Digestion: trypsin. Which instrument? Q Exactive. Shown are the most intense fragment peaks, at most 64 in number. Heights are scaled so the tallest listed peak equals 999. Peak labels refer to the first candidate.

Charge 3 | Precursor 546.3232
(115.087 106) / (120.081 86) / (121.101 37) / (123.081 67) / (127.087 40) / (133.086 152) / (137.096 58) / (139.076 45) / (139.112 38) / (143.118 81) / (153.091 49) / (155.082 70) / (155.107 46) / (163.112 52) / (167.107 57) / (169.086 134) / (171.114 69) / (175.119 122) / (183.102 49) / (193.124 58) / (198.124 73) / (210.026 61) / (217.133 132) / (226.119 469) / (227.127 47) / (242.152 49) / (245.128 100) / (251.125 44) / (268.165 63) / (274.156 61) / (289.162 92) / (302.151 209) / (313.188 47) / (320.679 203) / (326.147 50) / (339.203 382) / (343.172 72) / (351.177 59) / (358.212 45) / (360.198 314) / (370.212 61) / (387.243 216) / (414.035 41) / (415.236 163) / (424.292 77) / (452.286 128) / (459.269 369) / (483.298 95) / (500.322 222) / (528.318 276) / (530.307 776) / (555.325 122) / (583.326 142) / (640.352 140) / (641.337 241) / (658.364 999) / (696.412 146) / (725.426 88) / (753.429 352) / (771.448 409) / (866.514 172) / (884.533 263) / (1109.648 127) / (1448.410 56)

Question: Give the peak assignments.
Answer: 120.081 Imm-F; 127.087 int(GP-CO); 143.118 a2; 155.082 int(GP); 171.114 b2; 175.119 y1; 198.124 int(PQ-CO); 217.133 int(PF-CO); 226.119 int(PQ); 242.152 int(QL); 245.128 int(PF); 268.165 b3; 289.162 y2; 302.151 int(GPF); 313.188 int(LQA); 339.203 int(LPQ); 343.172 y3-NH3; 358.212 int(PFL); 360.198 y3; 370.212 int(QAVA); 387.243 a4; 415.236 b4; 452.286 int(LPQL); 459.269 y4; 500.322 a5; 528.318 b5; 530.307 y5; 555.325 y10++; 583.326 int(PFLPQ); 641.337 y6-NH3; 658.364 y6; 696.412 int(PFLPQL); 753.429 b7; 771.448 y7; 866.514 b8; 884.533 y8; 1109.648 y10

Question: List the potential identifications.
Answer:
#1 LGPFLPQLLQAVANR (99%)

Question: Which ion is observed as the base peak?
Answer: The peak at m/z 658.364 is the ion y6, which here means the last 6 residues (QAVANR), charge 1+.

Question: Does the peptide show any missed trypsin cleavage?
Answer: None.